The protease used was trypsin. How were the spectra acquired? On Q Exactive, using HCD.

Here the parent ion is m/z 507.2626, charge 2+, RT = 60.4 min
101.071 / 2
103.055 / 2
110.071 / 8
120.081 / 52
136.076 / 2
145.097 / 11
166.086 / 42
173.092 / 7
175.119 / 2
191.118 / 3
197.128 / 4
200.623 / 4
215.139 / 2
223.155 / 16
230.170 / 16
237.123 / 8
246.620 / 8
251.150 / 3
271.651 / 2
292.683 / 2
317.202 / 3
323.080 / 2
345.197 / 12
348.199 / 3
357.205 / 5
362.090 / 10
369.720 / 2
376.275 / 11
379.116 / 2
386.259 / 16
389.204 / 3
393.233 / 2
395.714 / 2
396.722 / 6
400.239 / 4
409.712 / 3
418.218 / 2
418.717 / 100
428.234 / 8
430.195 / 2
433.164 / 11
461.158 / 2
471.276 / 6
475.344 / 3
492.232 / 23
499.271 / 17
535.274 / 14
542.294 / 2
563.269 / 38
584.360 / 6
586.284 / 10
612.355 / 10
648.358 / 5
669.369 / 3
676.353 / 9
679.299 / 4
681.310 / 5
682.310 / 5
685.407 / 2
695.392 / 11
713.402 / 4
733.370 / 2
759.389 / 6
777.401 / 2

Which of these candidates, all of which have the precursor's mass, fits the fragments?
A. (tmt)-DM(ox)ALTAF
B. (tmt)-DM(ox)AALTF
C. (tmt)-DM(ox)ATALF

Result: A, (tmt)-DM(ox)ALTAF. Looking at matched b and y ions, we get 7 for A, 4 for B and 4 for C.

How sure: 0.99
Fragment assignments:
120.08	F immonium
166.09	y1
563.27	b3
492.23	b2
499.27	b3-CH4SO
230.17	whole tag
535.27	a3
345.20	b1
612.36	b4-CH4SO
676.35	b4
237.12	y2
428.23	b2-CH4SO
759.39	b5-H2O
648.36	a4
713.40	b5-CH4SO
317.20	a1
777.40	b5